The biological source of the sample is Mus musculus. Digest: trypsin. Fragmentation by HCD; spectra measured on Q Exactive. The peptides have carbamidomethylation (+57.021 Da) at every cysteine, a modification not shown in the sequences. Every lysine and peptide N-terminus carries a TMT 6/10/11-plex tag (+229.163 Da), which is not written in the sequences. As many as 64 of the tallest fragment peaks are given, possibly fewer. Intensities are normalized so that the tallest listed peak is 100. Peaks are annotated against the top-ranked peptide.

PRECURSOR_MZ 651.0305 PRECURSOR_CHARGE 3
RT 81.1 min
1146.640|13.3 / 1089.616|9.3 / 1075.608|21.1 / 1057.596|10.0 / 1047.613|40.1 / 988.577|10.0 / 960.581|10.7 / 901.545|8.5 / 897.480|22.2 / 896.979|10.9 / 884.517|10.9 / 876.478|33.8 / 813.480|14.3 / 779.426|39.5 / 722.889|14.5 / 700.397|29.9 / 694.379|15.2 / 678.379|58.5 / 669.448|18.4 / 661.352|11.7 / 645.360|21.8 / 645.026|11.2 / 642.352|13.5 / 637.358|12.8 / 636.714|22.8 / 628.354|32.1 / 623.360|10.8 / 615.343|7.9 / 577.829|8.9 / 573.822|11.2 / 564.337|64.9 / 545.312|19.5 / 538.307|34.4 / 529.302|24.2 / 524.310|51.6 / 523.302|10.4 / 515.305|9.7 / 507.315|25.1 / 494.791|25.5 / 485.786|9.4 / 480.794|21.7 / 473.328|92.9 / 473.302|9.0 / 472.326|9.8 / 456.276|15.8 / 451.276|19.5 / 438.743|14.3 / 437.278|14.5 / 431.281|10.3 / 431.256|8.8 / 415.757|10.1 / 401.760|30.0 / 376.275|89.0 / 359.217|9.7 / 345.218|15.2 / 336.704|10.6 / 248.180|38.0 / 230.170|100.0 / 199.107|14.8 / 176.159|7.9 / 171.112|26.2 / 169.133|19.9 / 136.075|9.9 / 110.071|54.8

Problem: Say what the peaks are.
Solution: y1 +K = 376.28 | y2 +M = 507.32 | y3 +G = 564.34 | y4 +N = 678.38 | y5 +T = 779.43 | y6 +P = 876.48 | y6^2 = 438.74 | b2 +SR = 473.30 | b4^2 +PF = 359.22 | b5^2 +I = 415.76 | b6 +A = 901.55 | b6^2 = 451.28 | b7 +S = 988.58 | b7^2 = 494.79 | b8 +S = 1075.61 | b8^2 = 538.31 | b10^2 +PT = 637.36 | b11^2 +N = 694.38 | b12^2 +G = 722.89 | y4-NH3 = 661.35 | b2-NH3 = 456.28 | b4-NH3 = 700.40 | b5-NH3 = 813.48 | b6-NH3 = 884.52 | b7-H2O^2 = 485.79 | b8-H2O = 1057.60 | b8-H2O^2 = 529.30 | b9-H2O^2 = 577.83 | b10-H2O^2 = 628.35 | a7 = 960.58 | a8 = 1047.61 | precursor-H2O^3 = 645.03 | precursor-NH3^3 = 645.36 | int(PT-CO) = 171.11 | int(PT) = 199.11 | whole tag = 230.17

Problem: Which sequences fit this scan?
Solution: SRPFIASSPTNGMK (99%)